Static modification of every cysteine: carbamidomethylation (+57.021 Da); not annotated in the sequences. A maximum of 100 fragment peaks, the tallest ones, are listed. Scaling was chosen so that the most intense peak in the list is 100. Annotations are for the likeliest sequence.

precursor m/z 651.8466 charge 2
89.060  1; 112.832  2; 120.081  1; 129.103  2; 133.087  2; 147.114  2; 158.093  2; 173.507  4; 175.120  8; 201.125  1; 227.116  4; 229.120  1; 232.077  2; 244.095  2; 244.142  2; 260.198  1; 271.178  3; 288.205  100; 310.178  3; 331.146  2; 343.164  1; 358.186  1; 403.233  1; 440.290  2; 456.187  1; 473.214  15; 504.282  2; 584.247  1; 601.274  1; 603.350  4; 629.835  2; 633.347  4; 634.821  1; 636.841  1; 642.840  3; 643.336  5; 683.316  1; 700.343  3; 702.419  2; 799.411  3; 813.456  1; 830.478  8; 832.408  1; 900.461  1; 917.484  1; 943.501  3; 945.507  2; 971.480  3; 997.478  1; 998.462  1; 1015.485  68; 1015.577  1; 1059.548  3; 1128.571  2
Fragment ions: 175.120 (y1 +R) | 288.205 (y2 +L) | 403.233 (y3 +D) | 504.282 (y4 +T) | 603.350 (y5 +V) | 702.419 (y6 +V) | 830.478 (y7 +Q) | 945.507 (y8 +D) | 1059.548 (y9 +N) | 244.142 (b2 +SR) | 358.186 (b3 +N) | 473.214 (b4 +D) | 601.274 (b5 +Q) | 700.343 (b6 +V) | 799.411 (b7 +V) | 900.461 (b8 +T) | 1015.485 (b9 +D) | 1128.571 (b10 +L) | 158.093 (y1-NH3) | 271.178 (y2-NH3) | 813.456 (y7-NH3) | 227.116 (b2-NH3) | 456.187 (b4-NH3) | 584.247 (b5-NH3) | 683.316 (b6-NH3) | 997.478 (b9-H2O) | 998.462 (b9-NH3) | 642.840 (p-H2O^2) | 643.336 (p-NH3^2) | 201.125 (VT internal) | 229.120 (DL internal) | 244.095 (DQ internal) | 343.164 (DQV internal)
Matches:
1) SRNDQVVTDLR | confident, 99%
Mass error: +7.6 ppm
Bonds covered: 9 of 10
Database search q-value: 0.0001
Protein match: Argininosuccinate lyase (ARG4, P04076)
Protein's organism: Saccharomyces cerevisiae

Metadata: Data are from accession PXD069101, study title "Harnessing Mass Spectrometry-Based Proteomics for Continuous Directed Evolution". Species sampled: Saccharomyces cerevisiae. Recorded for this sample: method: nano C18 LC, Orbitrap Fusion DDA, label-free. The sample was digested using trypsin. Acquired with HCD fragmentation.